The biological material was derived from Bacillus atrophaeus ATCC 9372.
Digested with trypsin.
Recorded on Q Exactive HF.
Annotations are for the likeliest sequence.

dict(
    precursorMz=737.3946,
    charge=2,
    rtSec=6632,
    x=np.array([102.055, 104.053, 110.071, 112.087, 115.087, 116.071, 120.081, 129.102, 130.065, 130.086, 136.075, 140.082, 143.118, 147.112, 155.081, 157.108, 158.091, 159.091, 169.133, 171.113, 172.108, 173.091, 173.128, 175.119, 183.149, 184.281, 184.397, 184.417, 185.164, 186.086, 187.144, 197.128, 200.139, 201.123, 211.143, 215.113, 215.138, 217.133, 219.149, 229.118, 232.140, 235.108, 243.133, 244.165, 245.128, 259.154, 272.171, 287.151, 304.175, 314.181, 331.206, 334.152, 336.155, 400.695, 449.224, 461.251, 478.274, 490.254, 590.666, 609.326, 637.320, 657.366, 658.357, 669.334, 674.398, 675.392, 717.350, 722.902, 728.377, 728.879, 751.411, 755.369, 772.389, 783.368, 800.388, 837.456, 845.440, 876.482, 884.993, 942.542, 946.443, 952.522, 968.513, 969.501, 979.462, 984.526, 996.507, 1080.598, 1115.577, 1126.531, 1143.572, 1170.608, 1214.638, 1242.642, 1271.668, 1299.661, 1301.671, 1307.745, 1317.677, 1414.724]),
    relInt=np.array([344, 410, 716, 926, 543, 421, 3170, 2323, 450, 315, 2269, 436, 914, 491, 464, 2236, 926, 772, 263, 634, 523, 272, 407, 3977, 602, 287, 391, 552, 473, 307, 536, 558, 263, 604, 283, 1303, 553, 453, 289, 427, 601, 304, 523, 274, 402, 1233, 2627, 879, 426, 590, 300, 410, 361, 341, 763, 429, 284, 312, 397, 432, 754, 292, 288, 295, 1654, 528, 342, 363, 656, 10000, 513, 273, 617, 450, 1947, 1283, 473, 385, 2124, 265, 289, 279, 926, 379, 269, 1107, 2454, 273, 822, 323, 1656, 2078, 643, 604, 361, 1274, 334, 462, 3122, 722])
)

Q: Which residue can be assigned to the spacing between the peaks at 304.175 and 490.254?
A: The gap comes to 186.079. The residue that fits is tryptophan (W), residue mass 186.079.

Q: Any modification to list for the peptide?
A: Modifications to report: none.

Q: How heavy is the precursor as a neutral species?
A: The m/z less the proton mass (1.00728), all multiplied by 2, is 1472.775 Da.

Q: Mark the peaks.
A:
175.12: y1
232.14: y2
331.21: y3
478.27: y4
674.40: y6
837.46: y7
984.53: y8
1170.61: y9
1317.68: y10
304.18: b2
490.25: b3
637.32: b4
800.39: b5
400.70: b5(2+)
449.22: b6(2+)
996.51: b7
1143.57: b8
1242.64: b9
1299.66: b10
157.11: y1-18
158.09: y1-17
215.11: y2-17
314.18: y3-17
461.25: y4-17
657.37: y6-17
287.15: b2-17
783.37: b5-17
1126.53: b8-17
609.33: a4
772.39: a5
968.51: a7
1115.58: a8
1214.64: a9
1271.67: a10
728.38: precursor-18(2+)
728.88: precursor-17(2+)
169.13: int(PV-28)
197.13: int(PV)
334.15: int(FW)
112.09: imm R-17
120.08: imm F
136.08: imm Y
159.09: imm W

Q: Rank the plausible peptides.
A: RFWFYPVFVGR
Probability: 99%

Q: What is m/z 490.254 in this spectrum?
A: For m/z 490.254, the assignment is b3: the first 3 residues (RFW), charge 1+.

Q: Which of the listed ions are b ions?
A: b2, b3, b4, b5, b6, b7, b8, b9 and b10.